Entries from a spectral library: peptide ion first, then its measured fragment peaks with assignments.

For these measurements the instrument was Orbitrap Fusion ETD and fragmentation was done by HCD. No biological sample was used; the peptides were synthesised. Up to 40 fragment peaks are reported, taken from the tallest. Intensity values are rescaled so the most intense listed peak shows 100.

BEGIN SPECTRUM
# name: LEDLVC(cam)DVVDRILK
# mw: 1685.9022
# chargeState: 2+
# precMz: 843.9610
mass	intensity	assignment
129.102	8	y1-H2O
130.087	6	y1-NH3
147.113	17	y1
215.139	13	a2
229.119	7	internal-DL
243.137	17	b2
260.197	13	y2
328.188	8	internal-DLV
358.161	79	b3
443.250	26	a4
457.229	13	internal-EDLV
471.246	32	b4
529.383	24	y4
542.319	10	a5
559.305	6	y9++
570.313	16	b5
608.840	10	y10++
644.411	12	y5
657.821	21	b11++
665.382	27	y11++
700.365	10
708.387	4
722.895	36	y12++
743.478	18	y6
744.496	5
787.421	14	y13++
834.955	7	parent-H2O++
944.434	5	b8
957.578	26	y8
971.501	5
989.514	5
1099.598	6	y9-H2O
1100.575	7	y9-NH3
1117.605	100	y9
1216.672	40	y10
1314.630	7	b11
1329.766	5	y11
1427.728	10	b12
1444.787	12	y12
1540.800	9	b13
END SPECTRUM
Conf.: 0.99

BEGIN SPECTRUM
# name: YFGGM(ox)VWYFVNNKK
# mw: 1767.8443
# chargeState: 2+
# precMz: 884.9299
mass	intensity	assignment
120.081	17	imm(F)
129.102	23	y1-H2O
136.076	38	imm(Y)
147.113	15	y1
178.220	23
262.085	24	internal-GGM(ox)
283.144	84	a2
311.138	23	b2
368.160	7	b3
389.251	12	y3
409.154	13	internal-FGGM(ox)
480.228	14
486.271	7	y4-NH3
503.295	44	y4
508.222	20	b5-CH4SO
572.218	15	b5
585.335	7	y5-NH3
602.362	29	y5
607.286	14	b6-CH4SO
643.292	17	a6
671.290	14	b6
697.863	24	y12-CH4SO++
729.859	36	y12++
749.437	59	y6
771.395	17	y13-CH4SO++
793.372	14	b7-CH4SO
803.398	25	y13++
844.424	13
852.931	71	parent-CH4SO++
857.371	19	b7
875.434	15
875.915	17	parent-H2O++
876.425	20	parent-NH3++
912.492	69	y7
1020.426	6	b8
1081.546	14	y8-NH3
1098.572	100	y8
1197.639	36	y9
1394.729	8	y12-CH4SO
1458.727	27	y12
END SPECTRUM
Conf.: 0.99

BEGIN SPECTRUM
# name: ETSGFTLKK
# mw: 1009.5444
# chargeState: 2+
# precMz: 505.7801
mass	intensity	assignment
102.055	4	a1
120.081	5	imm(F)
129.102	16	y1-H2O
130.086	7	y1-NH3
140.071	9
147.113	15	y1
158.081	3
185.092	15
195.077	3
203.103	11	a2
213.087	12	b2-H2O
231.097	6	b2
242.186	4	internal-LK
257.196	3	y2-H2O
264.098	3
275.208	13	y2
282.109	3
300.119	3	b3-H2O
306.145	3	internal-GFT
339.130	7
347.218	5	y6++
357.141	8	b4-H2O
375.166	3
381.728	5	y7-H2O++
388.291	7	y3
390.734	19	y7++
441.257	10	y8++
465.756	3
476.212	5
478.763	5
487.768	16
489.340	20	y4
496.774	100	parent-H2O++
587.245	8
605.257	7	b6-H2O
636.409	9	y5
693.429	19	y6
780.461	44	y7
864.443	3	b8
881.511	5	y8
END SPECTRUM
Conf.: 0.99

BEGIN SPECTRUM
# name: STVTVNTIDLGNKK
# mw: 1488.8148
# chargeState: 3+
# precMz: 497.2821
mass	intensity	assignment
116.071	51
120.081	14
129.102	27	y1-H2O
143.082	48
147.113	15	y1
161.092	62	a2
171.076	21	b2-H2O
173.129	91	internal-TV-CO
183.113	13	internal-TV-H2O
189.087	63	b2
201.123	53	internal-TV
216.098	10	internal-NT
217.134	17
270.144	31	b3-H2O
282.182	16
299.669	12
315.166	15	internal-TVN
446.272	29	y4
491.274	10	parent-H2O+++
492.776	12	y9-H2O++
493.274	15	y9-NH3++
501.783	41	y9++
536.272	12
551.317	50	y10++
559.356	46	y5
592.835	12	y11-H2O++
593.333	14	y11-NH3++
598.331	46
601.841	93	y11++
642.369	11	y12-H2O++
642.866	12	y12-NH3++
651.376	71	y12++
667.340	14
674.383	100	y6
748.351	14
787.469	32	y7
888.515	35	y8
985.538	17	y9-NH3
1002.558	70	y9
1101.624	17	y10
END SPECTRUM
Conf.: 0.90